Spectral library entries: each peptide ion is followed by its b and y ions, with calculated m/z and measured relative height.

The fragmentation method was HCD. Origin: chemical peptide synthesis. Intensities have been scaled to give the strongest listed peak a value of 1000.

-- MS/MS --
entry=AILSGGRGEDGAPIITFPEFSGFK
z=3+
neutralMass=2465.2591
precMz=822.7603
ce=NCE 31
|| peak_mz || Intensity || Ion ||
|| 147.113 || 55 || y1 ||
|| 147.594 || 7 || y2^2+ ||
|| 185.128 || 220 || b2 ||
|| 294.181 || 51 || y2 ||
|| 298.213 || 60 || b3 ||
|| 351.203 || 71 || y3 ||
|| 385.245 || 29 || b4 ||
|| 406.203 || 144 || y7^2+ ||
|| 438.235 || 115 || y4 ||
|| 479.737 || 66 || y8^2+ ||
|| 507.254 || 53 || b11^2+ ||
|| 542.773 || 147 || b12^2+ ||
|| 585.303 || 139 || y5 ||
|| 591.299 || 224 || b13^2+ ||
|| 647.841 || 55 || b14^2+ ||
|| 655.389 || 17 || b7 ||
|| 691.871 || 104 || y12^2+ ||
|| 704.383 || 14 || b15^2+ ||
|| 714.346 || 47 || y6 ||
|| 754.907 || 31 || b16^2+ ||
|| 755.901 || 11 || y14^2+ ||
|| 811.398 || 1000 || y7 ||
|| 813.414 || 84 || y15^2+ ||
|| 841.453 || 37 || b9 ||
|| 956.480 || 128 || b10 ||
|| 958.467 || 345 || y8 ||
|| 1013.501 || 100 || b11 ||
|| 1041.518 || 48 || y20^2+ ||
|| 1058.539 || 29 || b21^2+ ||
|| 1059.515 || 528 || y9 ||
|| 1084.538 || 933 || b12 ||
|| 1085.034 || 56 || y21^2+ ||
|| 1141.576 || 80 || y22^2+ ||
|| 1172.599 || 262 || y10 ||
|| 1285.683 || 59 || y11 ||
|| 1294.675 || 186 || b14 ||
|| 1382.735 || 72 || y12 ||
|| 1407.759 || 33 || b15 ||
|| 1508.807 || 15 || b16 ||

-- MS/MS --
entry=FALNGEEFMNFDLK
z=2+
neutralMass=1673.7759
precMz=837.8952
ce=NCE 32
|| peak_mz || Intensity || Ion ||
|| 147.113 || 178 || y1 ||
|| 219.113 || 1000 || b2 ||
|| 260.197 || 320 || y2 ||
|| 332.197 || 120 || b3 ||
|| 375.224 || 211 || y3 ||
|| 446.240 || 29 || b4 ||
|| 522.292 || 235 || y4 ||
|| 615.279 || 48 || y10^2+ ||
|| 636.335 || 334 || y5 ||
|| 767.376 || 358 || y6 ||
|| 908.415 || 29 || b8 ||
|| 914.444 || 364 || y7 ||
|| 1043.487 || 335 || y8 ||
|| 1172.529 || 129 || y9 ||
|| 1229.551 || 438 || y10 ||
|| 1343.594 || 378 || y11 ||
|| 1456.678 || 69 || y12 ||
|| 1527.715 || 30 || y13 ||
|| 1528.678 || 26 || b13 ||

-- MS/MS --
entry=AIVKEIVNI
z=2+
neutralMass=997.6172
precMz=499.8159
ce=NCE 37
|| peak_mz || Intensity || Ion ||
|| 132.102 || 822 || y1 ||
|| 185.128 || 839 || b2 ||
|| 246.145 || 445 || y2 ||
|| 284.197 || 173 || b3 ||
|| 412.292 || 190 || b4 ||
|| 541.334 || 1000 || b5 ||
|| 654.419 || 826 || b6 ||
|| 715.435 || 60 || y6 ||
|| 753.487 || 194 || b7 ||
|| 814.503 || 70 || y7 ||

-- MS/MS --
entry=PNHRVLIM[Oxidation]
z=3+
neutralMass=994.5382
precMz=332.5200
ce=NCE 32
|| peak_mz || Intensity || Ion ||
|| 166.053 || 759 || y1 ||
|| 212.103 || 189 || b2 ||
|| 253.135 || 1000 || b4^2+ ||
|| 279.137 || 36 || y2 ||
|| 302.669 || 847 || b5^2+ ||
|| 349.162 || 72 || b3 ||
|| 359.211 || 447 || b6^2+ ||
|| 505.263 || 530 || b4 ||
|| 604.331 || 513 || b5 ||
|| 717.415 || 307 || b6 ||

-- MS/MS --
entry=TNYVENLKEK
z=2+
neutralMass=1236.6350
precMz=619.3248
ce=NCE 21
|| peak_mz || Intensity || Ion ||
|| 147.113 || 141 || y1 ||
|| 216.098 || 1000 || b2 ||
|| 276.155 || 188 || y2 ||
|| 379.161 || 644 || b3 ||
|| 404.250 || 144 || y3 ||
|| 478.230 || 230 || b4 ||
|| 511.779 || 550 || y8^2+ ||
|| 517.334 || 57 || y4 ||
|| 568.801 || 297 || y9^2+ ||
|| 607.272 || 86 || b5 ||
|| 631.377 || 244 || y5 ||
|| 721.315 || 16 || b6 ||
|| 760.420 || 727 || y6 ||
|| 834.399 || 87 || b7 ||
|| 859.488 || 746 || y7 ||
|| 962.494 || 22 || b8 ||
|| 1022.552 || 872 || y8 ||
|| 1091.537 || 174 || b9 ||

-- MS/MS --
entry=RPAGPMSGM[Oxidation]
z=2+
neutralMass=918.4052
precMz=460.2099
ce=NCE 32
|| peak_mz || Intensity || Ion ||
|| 166.053 || 1000 || y1 ||
|| 223.075 || 518 || y2 ||
|| 240.140 || 129 || b5^2+ ||
|| 254.161 || 83 || b2 ||
|| 310.107 || 232 || y3 ||
|| 325.198 || 107 || b3 ||
|| 349.176 || 33 || b7^2+ ||
|| 382.220 || 233 || b4 ||
|| 479.272 || 45 || b5 ||
|| 538.200 || 25 || y5 ||
|| 610.313 || 510 || b6 ||
|| 697.345 || 369 || b7 ||
|| 754.366 || 459 || b8 ||

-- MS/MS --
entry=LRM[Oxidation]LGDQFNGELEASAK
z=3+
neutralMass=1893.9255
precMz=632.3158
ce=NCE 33
|| peak_mz || Intensity || Ion ||
|| 147.113 || 248 || y1 ||
|| 218.150 || 195 || y2 ||
|| 270.192 || 51 || b2 ||
|| 305.182 || 371 || y3 ||
|| 309.676 || 32 || y6^2+ ||
|| 351.684 || 277 || b6^2+ ||
|| 376.219 || 521 || y4 ||
|| 402.709 || 87 || y8^2+ ||
|| 415.713 || 116 || b7^2+ ||
|| 417.228 || 186 || b3 ||
|| 489.247 || 96 || b8^2+ ||
|| 505.262 || 607 || y5 ||
|| 530.312 || 201 || b4 ||
|| 546.269 || 42 || b9^2+ ||
|| 574.779 || 39 || b10^2+ ||
|| 587.333 || 250 || b5 ||
|| 618.346 || 826 || y6 ||
|| 702.360 || 1000 || b6 ||
|| 747.388 || 214 || y7 ||
|| 804.410 || 899 || y8 ||
|| 830.419 || 953 || b7 ||
|| 918.453 || 637 || y9 ||
|| 977.487 || 125 || b8 ||
|| 1065.521 || 177 || y10 ||

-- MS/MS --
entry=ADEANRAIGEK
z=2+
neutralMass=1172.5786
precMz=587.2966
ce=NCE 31
|| peak_mz || Intensity || Ion ||
|| 147.113 || 417 || y1 ||
|| 187.071 || 238 || b2 ||
|| 316.114 || 68 || b3 ||
|| 333.177 || 470 || y3 ||
|| 387.151 || 67 || b4 ||
|| 421.212 || 151 || b8^2+ ||
|| 429.743 || 113 || y8^2+ ||
|| 446.261 || 94 || y4 ||
|| 494.265 || 1000 || y9^2+ ||
|| 517.298 || 74 || y5 ||
|| 551.778 || 147 || y10^2+ ||
|| 657.295 || 63 || b6 ||
|| 728.332 || 148 || b7 ||
|| 841.416 || 468 || b8 ||
|| 858.479 || 110 || y8 ||
|| 898.438 || 143 || b9 ||
|| 1027.480 || 382 || b10 ||

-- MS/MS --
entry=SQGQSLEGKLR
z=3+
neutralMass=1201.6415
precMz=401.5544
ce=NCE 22
|| peak_mz || Intensity || Ion ||
|| 175.119 || 11 || y1 ||
|| 208.653 || 1 || y3^2+ ||
|| 216.098 || 176 || b2 ||
|| 237.163 || 32 || y4^2+ ||
|| 273.119 || 22 || b3 ||
|| 288.203 || 11 || y2 ||
|| 301.685 || 15 || y5^2+ ||
|| 358.227 || 13 || y6^2+ ||
|| 401.743 || 97 || y7^2+ ||
|| 416.298 || 5 || y3 ||
|| 465.772 || 25 || y8^2+ ||
|| 473.319 || 50 || y4 ||
|| 488.210 || 8 || b5 ||
|| 494.283 || 1000 || y9^2+ ||
|| 558.312 || 24 || y10^2+ ||
|| 601.294 || 2 || b6 ||
|| 602.362 || 47 || y5 ||
|| 715.446 || 13 || y6 ||
|| 730.337 || 1 || b7 ||
|| 802.478 || 41 || y7 ||